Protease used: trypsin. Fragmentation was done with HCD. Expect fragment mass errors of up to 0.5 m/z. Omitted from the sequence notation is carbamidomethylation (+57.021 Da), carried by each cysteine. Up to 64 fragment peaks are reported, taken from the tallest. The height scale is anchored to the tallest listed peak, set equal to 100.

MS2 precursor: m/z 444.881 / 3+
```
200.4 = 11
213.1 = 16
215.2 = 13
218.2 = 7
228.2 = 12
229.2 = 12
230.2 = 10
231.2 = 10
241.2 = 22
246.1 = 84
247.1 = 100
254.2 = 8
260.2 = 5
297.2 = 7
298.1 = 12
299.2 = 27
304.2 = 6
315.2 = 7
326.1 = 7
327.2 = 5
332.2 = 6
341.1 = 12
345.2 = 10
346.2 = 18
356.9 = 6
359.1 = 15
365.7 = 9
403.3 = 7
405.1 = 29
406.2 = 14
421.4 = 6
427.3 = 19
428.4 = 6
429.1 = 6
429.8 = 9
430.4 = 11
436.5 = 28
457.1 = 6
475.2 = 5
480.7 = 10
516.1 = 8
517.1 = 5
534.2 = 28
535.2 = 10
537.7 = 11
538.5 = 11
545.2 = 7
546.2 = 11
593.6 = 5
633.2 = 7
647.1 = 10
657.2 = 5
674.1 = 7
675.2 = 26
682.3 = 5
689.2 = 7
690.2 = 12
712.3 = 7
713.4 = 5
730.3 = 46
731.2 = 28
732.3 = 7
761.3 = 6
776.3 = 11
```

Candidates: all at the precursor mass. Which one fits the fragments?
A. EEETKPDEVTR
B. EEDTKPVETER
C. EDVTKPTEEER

B, sequence EEDTKPVETER.

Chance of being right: 0.99
Peaks accounted for: y2+ (304.2), y3+ (405.1), y4+ (534.2), y5+ (633.2), y6+ (730.3), y6++ (365.7), y7++ (429.8), y8++ (480.7), y9++ (537.7), y9+++ (359.1), b4+ (475.2), y4-H2O+ (516.1), b4-H2O+ (457.1), b6-H2O+ (682.3), y4+ iso1 (535.2), y6+ iso1 (731.2)